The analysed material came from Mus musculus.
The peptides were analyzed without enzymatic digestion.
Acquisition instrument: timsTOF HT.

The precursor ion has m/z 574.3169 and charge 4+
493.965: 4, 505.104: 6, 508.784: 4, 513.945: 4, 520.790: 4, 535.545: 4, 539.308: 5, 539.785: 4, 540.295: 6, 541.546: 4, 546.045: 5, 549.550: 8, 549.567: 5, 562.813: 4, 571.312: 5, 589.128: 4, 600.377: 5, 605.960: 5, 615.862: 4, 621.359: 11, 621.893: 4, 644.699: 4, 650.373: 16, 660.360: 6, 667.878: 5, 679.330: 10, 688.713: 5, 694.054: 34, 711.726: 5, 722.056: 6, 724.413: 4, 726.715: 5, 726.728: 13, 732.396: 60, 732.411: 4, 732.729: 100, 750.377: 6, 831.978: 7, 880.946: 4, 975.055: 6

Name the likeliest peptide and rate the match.
VDMSAKSKIQKLSKAMREML
How sure: 99%
Other possibilities: n/a

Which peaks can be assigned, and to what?
732.729: y19(3+) 13C | 732.396: y19(3+) | 694.054: y18(3+) | 650.373: y17(3+) | 621.359: y16(3+) | 679.330: y5 | 549.550: y19(4+) | 831.978: y14(2+) | 750.377: y6 | 975.055: y17(2+) | 667.878: y11(2+) | 539.308: b15(3+) | 520.790: y18(4+) | 724.413: y12(2+) | 539.785: y9(2+)